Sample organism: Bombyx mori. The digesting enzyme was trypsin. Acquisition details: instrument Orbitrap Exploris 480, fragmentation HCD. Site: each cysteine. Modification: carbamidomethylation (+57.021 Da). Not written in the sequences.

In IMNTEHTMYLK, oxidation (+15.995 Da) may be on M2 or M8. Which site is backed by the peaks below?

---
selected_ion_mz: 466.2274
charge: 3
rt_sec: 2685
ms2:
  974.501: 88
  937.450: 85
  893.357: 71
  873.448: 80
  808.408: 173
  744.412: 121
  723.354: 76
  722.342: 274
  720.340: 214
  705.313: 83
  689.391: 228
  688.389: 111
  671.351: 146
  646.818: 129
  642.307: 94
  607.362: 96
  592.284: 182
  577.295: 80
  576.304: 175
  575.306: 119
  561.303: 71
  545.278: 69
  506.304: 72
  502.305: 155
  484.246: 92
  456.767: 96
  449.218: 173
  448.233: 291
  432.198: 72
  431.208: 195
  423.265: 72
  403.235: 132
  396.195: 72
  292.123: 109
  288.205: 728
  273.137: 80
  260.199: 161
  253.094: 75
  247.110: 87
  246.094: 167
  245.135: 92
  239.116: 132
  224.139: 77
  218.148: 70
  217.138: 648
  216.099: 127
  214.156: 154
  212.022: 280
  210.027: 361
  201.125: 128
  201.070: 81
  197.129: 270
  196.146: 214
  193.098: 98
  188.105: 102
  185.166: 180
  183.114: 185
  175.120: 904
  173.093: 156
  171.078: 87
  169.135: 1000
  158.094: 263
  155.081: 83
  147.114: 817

b(2) at 245.135, y(5) at 671.351 and y(6) at 808.408: consistent with M8, not with M2. With the modification at M8, the peptide reads IMNTEHTM[Oxidation]YLK.

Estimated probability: 99%
Matched peaks:
| m/z | ion |
|---|---|
| 147.114 | y(1) |
| 260.199 | y(2) |
| 423.265 | y(3) |
| 671.351 | y(5) |
| 808.408 | y(6) |
| 937.450 | y(7) |
| 245.135 | b(2) |
| 506.304 | y(4)-CH4SO |
| 744.412 | y(6)-CH4SO |
| 396.195 | y(6)-NH3 2+ |
| 873.448 | y(7)-CH4SO |
| 974.501 | y(8)-CH4SO |
| 217.138 | a(2) |